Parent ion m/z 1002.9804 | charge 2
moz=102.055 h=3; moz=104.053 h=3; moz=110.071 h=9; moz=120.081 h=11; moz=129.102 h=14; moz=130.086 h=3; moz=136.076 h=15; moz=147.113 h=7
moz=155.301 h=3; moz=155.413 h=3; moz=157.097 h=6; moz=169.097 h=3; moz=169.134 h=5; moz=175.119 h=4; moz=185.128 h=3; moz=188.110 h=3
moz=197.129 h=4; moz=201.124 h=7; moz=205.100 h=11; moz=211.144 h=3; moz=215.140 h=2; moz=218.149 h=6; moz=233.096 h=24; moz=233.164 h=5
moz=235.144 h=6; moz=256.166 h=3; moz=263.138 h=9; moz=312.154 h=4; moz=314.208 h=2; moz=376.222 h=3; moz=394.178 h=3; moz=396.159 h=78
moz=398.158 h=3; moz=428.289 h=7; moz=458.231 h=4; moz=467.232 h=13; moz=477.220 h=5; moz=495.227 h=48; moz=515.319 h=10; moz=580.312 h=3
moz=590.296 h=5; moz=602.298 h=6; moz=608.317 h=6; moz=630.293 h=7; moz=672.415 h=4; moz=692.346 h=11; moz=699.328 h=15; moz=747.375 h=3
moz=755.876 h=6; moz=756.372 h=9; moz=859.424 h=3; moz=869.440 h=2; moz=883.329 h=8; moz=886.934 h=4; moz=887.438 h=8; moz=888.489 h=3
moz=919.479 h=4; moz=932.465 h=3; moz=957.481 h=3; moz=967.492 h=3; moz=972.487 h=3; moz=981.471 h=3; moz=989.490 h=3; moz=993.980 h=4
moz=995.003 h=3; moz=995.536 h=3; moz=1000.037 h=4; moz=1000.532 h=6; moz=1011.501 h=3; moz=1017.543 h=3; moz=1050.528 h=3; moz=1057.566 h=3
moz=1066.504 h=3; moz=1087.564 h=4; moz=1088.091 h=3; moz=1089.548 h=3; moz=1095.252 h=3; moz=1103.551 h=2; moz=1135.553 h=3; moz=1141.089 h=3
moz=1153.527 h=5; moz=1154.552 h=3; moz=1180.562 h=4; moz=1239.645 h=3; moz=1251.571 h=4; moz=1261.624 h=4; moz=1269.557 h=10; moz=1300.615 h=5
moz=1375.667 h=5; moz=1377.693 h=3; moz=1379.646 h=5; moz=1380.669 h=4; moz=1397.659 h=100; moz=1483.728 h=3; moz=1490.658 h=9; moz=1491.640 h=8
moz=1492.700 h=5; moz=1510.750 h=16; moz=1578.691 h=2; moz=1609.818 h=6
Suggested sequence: TMYVIPFCMGPLDSPLAK with a sodium ion in place of a proton (+21.982 Da) (unlocalised)
How sure: 0.90
Protein match: Phosphoenolpyruvate carboxykinase [GTP] (pckG, B2URF0)
Residues: 113-130
Fragment assignments: 147.113 [y1] | 218.149 [y2] | 428.289 [y4] | 515.319 [y5] | 919.479 [y9] | 1050.528 [y10] | 1153.527 [y11] | 1300.615 [y12] | 1397.659 [y13] | 699.328 [y13 2+] | 1510.750 [y14] | 755.876 [y14 2+] | 1609.818 [y15] | 886.934 [y16 2+] | 233.096 [b2] | 396.159 [b3] | 495.227 [b4] | 608.317 [b5] | 1490.658 [b13] | 129.102 [y1-H2O] | 130.086 [y1-NH3] | 201.124 [y2-NH3] | 314.208 [y3-NH3] | 1379.646 [y13-H2O] | 747.375 [y14-NH3 2+] | 477.220 [b4-H2O] | 590.296 [b5-H2O] | 205.100 [a2] | 467.232 [a4] | 993.980 [p-H2O 2+] | 185.128 [internal LA] | 211.144 [internal IP] | 235.144 [internal YV-CO] | 263.138 [internal YV] | 376.222 [internal YVI] | 394.178 [internal MYV] | 104.053 [immonium M] | 120.081 [immonium F] | 136.076 [immonium Y] | 756.372 [y14 2+ isotope]

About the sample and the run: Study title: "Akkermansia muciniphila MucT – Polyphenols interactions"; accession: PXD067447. The biological source of the sample is Akkermansia muciniphila ATCC BAA-835. The sample: strain: MucT (ATCC BAA-835); material: cells; medium: basal medium; treatment: vehicle control; time: 12 h. The digesting enzyme was trypsin. MS2 spectra: HCD, acquired on Orbitrap Exploris 480.